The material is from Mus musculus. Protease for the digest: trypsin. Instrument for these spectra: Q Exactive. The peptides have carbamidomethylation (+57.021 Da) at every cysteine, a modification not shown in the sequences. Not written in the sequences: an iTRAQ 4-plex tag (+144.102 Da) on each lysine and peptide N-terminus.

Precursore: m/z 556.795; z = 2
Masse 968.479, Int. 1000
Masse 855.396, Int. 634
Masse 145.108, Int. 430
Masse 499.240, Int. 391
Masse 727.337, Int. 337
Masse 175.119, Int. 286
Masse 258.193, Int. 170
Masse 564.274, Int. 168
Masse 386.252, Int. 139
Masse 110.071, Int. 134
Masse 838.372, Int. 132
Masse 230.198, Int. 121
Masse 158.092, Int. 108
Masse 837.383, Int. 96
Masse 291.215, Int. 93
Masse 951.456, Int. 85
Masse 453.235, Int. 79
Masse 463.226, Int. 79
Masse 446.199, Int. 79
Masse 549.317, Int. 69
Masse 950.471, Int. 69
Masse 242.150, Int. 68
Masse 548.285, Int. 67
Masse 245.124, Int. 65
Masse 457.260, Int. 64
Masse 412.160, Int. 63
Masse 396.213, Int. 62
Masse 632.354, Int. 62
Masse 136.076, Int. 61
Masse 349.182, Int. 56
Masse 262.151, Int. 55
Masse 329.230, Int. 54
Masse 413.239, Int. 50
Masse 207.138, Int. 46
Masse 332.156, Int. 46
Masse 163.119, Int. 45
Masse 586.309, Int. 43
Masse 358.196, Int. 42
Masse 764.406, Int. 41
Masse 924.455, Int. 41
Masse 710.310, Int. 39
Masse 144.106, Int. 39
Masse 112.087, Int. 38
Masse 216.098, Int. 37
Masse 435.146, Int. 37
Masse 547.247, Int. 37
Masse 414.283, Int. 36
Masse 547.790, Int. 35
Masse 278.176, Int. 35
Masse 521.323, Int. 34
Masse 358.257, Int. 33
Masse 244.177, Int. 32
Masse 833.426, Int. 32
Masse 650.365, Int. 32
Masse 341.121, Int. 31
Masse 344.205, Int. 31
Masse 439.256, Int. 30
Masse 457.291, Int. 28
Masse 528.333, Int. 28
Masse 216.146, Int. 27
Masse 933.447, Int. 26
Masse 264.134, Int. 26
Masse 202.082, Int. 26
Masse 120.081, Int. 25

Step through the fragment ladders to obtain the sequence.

Since the precursor at m/z 556.795 has charge 2+, its neutral mass is 1111.575 Da.

y series, read from the C-terminus, starting from water plus a proton (19.018):
y1 175.119: +156.101 = R
y2 262.151: +87.032 = S
y3 349.182: +87.031 = S
y4 463.226: +114.044 = N
y5 564.274: +101.048 = T
y6 727.337: +163.063 = Y
y7 855.396: +128.059 = Q
The whole peptide (MH+) lies 257.19 above the last y ion, matching L/I with the terminal +144.10

The b ions, taken from the N-terminus, build up from a proton (1.007):
b1 258.193: +257.186 = L/I with the terminal +144.10
b2 386.252: +128.059 = Q
b3 549.317: +163.065 = Y
b4 650.365: +101.048 = T
b5 764.406: +114.041 = N
Last b -> MH+ - H2O (whole peptide): 330.17 = residues left unassigned

Matched peptide: LQYTNSSR. Calculated mass: 1111.574 Da. The masses do not tell L from I, so that choice is not read from the ladders.

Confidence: 99%
Peaks accounted for:
* 112.087 = imm R-NH3
* 136.076 = imm Y
* 145.108 = cleaved tag
* 158.092 = y1-NH3
* 175.119 = y1
* 202.082 = int. NS
* 216.098 = int. TN
* 230.198 = a1
* 245.124 = y2-NH3
* 258.193 = b1
* 262.151 = y2
* 332.156 = y3-NH3
* 349.182 = y3
* 358.257 = a2
* 386.252 = b2
* 446.199 = y4-NH3
* 463.226 = y4
* 521.323 = a3
* 547.247 = y5-NH3
* 547.790 = prec-H2O²⁺
* 548.285 = prec-NH3²⁺
* 549.317 = b3
* 564.274 = y5
* 632.354 = b4-H2O
* 650.365 = b4
* 710.310 = y6-NH3
* 727.337 = y6
* 764.406 = b5
* 833.426 = b6-H2O
* 837.383 = y7-H2O
* 838.372 = y7-NH3
* 855.396 = y7